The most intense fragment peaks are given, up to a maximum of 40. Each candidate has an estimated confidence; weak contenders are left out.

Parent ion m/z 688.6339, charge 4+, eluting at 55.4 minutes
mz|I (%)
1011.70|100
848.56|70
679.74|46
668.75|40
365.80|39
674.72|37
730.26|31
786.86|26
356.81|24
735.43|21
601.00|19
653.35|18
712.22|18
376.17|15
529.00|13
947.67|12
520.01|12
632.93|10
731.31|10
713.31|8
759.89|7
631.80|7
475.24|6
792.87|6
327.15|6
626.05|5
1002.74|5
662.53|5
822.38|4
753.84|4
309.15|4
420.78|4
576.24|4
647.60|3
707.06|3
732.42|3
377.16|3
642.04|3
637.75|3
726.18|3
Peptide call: [TMT6plex]-QEAPSTK[TMT6plex]GPDPEPTQPGTVK[TMT6plex]
Estimated probability: 0.99
Other possibilities: none
Modifications: a TMT 6/10/11-plex tag on the N-terminus, a TMT 6/10/11-plex tag on K7 and a TMT 6/10/11-plex tag on K20
Formula: C112[13C]12H202N27[15N]3O39
Calculated monoisotopic mass: 2750.5059 Da
Explained intensity: 57%
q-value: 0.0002
Residues whose order the peaks leave open: Q1-K7, G8-D10, P11-E12, P13-T14, P16-G17
Annotation: 1011.70 is b15^2 | 848.56 is b12^2 | 365.80 is y5^2 | 730.26 is y5 | 735.43 is b10^2 | 601.00 is b7^2 | 712.22 is y5-H2O | 376.17 is y1 | 529.00 is y8^2 | 947.67 is b14^2 | 632.93 is y10-H2O^2 | 731.31 is y5 13C | 475.24 is y2 | 576.24 is y3 | 377.16 is y1 13C | 642.04 is y10^2

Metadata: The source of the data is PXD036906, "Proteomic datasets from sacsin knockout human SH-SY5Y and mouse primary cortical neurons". organism=Mus musculus. The peptides result from digestion with trypsin. Dissociation method: CID. MS2 resolution: low (0.5 m/z tolerance).